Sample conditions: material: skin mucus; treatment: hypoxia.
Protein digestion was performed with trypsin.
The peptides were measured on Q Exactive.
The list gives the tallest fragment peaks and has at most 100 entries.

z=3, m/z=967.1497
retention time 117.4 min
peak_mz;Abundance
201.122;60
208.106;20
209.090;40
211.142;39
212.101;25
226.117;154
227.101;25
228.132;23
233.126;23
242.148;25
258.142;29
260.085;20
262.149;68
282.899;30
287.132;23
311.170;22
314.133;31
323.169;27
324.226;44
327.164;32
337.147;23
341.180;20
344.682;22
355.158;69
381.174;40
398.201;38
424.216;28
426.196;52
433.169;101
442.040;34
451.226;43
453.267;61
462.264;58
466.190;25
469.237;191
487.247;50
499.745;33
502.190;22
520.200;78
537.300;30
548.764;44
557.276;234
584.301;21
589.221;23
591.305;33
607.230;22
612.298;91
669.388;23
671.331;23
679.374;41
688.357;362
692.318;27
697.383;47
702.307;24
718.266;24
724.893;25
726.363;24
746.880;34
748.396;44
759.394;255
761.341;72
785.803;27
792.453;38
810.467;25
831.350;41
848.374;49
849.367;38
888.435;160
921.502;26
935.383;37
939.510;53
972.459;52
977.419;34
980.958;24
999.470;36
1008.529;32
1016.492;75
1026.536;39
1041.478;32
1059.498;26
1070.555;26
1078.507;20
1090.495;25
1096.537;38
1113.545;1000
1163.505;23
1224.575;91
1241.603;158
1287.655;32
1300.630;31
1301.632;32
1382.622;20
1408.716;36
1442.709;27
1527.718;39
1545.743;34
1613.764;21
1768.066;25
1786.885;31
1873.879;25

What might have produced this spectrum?
SLGTGAPIIESPYGDSIQPQEAPESISR
Posterior probability: 99%
Alternatives: none

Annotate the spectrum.
1113.545 [y10], 688.357 [y6], 759.394 [y7], 557.276 [y10++], 469.237 [b6-H2O], 888.435 [y8], 1241.603 [y11], 226.117 [int. QP], 433.169 [int. PYGD], 1224.575 [y11-NH3], 612.298 [y11-H2O++], 520.200 [int. PYGDS], 1016.492 [y9], 355.158 [int. PQE], 262.149 [y2], 453.267 [int. PIIE], 201.122 [b2], 462.264 [y4], 939.510 [b10], 426.196 [int. PQEA], 487.247 [b6], 697.383 [b8], 324.226 [int. PII], 548.764 [y10-NH3++], 679.374 [b8-H2O], 209.090 [int. PE-H2O], 211.142 [int. PI], 1527.718 [b16-H2O], 1026.536 [b11], 398.201 [b5-H2O], 792.453 [b9-H2O], 999.470 [y9-NH3], 1545.743 [b16], 591.305 [y5], 499.745 [y9-H2O++], 327.164 [int. TGAP], 1008.529 [b11-H2O], 314.133 [int. ESP], 1786.885 [b18], 258.142 [b3], 921.502 [b10-H2O], 810.467 [b9], 242.148 [int. IQ], 1873.879 [y17], 227.101 [int. PE], 980.958 [y18++], 671.331 [y6-NH3], 337.147 [int. PQE-H2O], 287.132 [int. GTGA], 669.388 [a8], 344.682 [y6++], 1613.764 [y15], 584.301 [b7], 341.180 [b4-H2O], 260.085 [int. GDS]

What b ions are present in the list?
b2, b3, b6, b7, b8, b9, b10, b11, b16 and b18.

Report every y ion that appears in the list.
y2, y4, y5, y6, y7, y8, y9, y10, y11, y15, y17 and y18.

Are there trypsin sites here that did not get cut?
None present.

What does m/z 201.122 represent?
Identity of m/z 201.122: b2 - the first 2 residues (SL), charge 1+.